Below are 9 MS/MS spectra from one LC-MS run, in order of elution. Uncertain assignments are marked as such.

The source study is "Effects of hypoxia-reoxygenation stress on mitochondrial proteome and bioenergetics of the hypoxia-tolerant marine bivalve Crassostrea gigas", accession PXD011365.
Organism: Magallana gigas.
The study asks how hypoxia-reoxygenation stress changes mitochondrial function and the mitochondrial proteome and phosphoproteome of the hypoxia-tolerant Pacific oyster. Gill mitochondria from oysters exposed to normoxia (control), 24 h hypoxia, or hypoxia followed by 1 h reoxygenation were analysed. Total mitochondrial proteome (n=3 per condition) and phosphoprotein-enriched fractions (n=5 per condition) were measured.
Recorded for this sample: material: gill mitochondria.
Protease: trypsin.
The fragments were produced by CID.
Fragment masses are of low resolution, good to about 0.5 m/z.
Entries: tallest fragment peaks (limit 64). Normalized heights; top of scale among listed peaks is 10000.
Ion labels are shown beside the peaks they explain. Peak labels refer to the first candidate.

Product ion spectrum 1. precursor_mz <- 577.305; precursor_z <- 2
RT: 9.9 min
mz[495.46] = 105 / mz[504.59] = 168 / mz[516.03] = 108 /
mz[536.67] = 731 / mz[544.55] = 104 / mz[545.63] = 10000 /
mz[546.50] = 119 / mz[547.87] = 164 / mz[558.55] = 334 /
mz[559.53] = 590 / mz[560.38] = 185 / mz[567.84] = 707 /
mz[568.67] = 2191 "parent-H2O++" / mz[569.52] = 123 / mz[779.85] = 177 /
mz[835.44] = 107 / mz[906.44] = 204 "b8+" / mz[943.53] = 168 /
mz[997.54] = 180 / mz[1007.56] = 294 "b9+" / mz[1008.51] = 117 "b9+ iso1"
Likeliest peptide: RPIYTGM(ox)ATK (90%)
Intensity explained: 17% | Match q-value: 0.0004

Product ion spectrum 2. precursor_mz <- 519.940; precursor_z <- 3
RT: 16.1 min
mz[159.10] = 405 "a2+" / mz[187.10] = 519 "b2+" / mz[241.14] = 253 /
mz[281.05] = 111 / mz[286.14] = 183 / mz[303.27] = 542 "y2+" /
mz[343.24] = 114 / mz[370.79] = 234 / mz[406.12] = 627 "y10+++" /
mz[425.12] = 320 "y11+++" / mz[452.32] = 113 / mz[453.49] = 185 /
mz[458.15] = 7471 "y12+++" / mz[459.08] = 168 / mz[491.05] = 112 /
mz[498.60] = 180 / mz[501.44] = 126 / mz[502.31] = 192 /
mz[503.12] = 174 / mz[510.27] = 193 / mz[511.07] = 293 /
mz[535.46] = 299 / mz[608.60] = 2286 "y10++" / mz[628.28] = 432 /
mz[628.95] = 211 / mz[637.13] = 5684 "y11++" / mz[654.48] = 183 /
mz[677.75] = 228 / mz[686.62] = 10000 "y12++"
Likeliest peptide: SVVGPNVKPM(ox)DDKR (90%)
Intensity explained: 87% | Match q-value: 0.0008

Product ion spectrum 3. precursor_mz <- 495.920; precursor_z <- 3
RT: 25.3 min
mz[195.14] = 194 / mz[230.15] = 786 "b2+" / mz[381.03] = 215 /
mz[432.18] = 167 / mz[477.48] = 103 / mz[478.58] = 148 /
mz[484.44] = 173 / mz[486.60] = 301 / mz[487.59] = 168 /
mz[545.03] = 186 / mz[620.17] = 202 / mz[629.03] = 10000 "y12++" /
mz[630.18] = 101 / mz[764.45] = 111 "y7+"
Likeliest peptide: TQPAPNLPDGPNHK (60%) / another sequence or form (40%)

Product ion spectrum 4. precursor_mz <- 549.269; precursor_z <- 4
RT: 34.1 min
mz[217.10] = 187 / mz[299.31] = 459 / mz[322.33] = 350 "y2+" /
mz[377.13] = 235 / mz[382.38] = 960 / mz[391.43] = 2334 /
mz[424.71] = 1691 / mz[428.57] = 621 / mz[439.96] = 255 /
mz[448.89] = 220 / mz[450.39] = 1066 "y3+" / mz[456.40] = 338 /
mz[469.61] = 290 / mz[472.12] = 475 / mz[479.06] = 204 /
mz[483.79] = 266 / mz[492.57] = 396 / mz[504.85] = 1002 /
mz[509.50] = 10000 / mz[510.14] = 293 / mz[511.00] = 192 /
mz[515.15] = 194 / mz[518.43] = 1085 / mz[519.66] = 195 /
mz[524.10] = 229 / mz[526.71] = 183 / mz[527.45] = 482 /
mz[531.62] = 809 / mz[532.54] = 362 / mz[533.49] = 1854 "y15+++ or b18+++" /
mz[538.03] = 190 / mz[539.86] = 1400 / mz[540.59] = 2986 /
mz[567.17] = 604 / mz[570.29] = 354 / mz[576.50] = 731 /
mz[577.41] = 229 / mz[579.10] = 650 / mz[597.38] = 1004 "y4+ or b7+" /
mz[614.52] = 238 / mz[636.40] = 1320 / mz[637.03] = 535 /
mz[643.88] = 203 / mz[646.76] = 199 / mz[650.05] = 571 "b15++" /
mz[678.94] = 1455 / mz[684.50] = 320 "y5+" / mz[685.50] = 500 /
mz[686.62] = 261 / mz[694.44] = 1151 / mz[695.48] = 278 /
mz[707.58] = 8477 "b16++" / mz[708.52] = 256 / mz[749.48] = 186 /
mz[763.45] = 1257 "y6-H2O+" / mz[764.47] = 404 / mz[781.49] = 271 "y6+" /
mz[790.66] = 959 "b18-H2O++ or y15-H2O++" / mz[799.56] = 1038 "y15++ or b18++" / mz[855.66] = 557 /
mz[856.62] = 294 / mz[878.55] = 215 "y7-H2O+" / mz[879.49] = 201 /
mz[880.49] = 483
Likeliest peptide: AAPGGDKKTESGAGADPSFQFR (99%)
Intensity explained: 30% | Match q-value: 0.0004

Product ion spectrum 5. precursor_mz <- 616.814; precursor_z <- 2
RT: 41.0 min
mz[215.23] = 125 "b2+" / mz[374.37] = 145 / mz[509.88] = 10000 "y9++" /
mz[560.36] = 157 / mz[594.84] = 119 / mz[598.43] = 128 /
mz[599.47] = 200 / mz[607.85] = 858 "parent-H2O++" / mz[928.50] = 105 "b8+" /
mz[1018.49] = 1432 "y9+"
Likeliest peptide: ITPEDMQISAK (90%)
Intensity explained: 94% | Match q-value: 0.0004

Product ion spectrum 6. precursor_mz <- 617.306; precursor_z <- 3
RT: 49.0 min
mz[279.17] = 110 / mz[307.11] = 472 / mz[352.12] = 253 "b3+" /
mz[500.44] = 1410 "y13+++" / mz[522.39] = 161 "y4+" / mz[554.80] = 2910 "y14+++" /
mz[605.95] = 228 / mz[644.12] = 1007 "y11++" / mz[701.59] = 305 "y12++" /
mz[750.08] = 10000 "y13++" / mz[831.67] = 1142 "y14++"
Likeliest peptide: GMYPDPARPDIDLRPH (90%)
Intensity explained: 95% | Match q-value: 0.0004

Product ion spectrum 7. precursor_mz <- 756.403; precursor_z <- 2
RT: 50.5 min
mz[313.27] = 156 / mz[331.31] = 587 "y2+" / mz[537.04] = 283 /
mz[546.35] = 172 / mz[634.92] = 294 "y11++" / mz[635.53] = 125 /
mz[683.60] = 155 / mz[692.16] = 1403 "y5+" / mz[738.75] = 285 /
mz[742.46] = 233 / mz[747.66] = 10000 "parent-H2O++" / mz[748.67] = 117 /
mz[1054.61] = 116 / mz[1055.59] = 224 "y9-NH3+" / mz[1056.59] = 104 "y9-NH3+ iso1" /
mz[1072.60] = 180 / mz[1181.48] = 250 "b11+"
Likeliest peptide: ENPVPVPSVFDRR (90%)
Intensity explained: 88% | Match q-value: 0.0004

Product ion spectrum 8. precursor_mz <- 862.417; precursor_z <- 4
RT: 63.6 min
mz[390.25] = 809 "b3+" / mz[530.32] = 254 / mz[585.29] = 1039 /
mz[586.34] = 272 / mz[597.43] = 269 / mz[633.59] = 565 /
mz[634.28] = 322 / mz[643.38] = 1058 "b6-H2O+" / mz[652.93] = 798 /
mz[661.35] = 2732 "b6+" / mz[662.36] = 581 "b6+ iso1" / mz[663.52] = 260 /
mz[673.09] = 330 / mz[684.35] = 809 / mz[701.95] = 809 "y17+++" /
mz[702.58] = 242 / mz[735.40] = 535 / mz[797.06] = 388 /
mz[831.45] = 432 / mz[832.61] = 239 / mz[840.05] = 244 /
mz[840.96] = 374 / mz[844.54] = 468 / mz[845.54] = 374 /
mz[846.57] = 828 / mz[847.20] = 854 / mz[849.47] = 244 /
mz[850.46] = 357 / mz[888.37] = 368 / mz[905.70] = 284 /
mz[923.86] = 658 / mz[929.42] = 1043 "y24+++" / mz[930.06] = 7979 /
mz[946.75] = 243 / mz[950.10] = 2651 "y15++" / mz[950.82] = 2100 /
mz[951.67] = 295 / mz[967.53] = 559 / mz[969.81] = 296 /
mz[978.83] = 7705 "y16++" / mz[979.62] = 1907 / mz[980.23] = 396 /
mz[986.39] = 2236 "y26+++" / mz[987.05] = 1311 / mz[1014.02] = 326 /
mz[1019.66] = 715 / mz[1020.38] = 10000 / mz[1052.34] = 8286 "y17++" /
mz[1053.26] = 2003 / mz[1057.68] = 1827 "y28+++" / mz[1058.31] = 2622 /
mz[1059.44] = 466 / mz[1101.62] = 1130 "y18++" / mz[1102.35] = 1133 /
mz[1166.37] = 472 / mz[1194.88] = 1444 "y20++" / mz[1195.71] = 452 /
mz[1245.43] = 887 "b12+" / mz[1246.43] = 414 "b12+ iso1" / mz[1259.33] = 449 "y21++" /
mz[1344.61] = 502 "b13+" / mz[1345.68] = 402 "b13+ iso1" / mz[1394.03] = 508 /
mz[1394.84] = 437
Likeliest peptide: M(ox)EITGIPTAEGEVFGPEM(ox)TPLKQEEYKFDK (90%)
Intensity explained: 43% | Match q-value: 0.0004

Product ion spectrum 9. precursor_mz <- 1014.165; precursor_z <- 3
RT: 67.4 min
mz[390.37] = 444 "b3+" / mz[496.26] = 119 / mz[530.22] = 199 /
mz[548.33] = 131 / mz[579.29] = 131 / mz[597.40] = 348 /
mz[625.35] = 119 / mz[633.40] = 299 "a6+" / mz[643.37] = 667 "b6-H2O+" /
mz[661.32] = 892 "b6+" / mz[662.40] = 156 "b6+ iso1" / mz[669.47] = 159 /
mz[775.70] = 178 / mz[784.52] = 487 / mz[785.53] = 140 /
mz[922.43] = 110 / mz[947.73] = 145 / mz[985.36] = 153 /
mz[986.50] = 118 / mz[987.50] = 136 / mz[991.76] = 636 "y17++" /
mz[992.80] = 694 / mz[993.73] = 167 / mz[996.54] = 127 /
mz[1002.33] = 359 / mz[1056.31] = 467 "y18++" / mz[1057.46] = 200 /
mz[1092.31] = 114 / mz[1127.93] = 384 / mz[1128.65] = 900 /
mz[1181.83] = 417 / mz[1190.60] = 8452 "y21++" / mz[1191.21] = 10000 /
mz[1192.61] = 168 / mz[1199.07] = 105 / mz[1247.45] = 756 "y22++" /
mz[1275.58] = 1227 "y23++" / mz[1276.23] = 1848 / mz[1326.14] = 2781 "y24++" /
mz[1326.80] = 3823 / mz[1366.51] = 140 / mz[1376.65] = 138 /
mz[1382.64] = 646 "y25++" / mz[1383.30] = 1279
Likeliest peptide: M(ox)EITGIPTAEGEVFGPEMTPLKQEEYK (90%)
Intensity explained: 43% | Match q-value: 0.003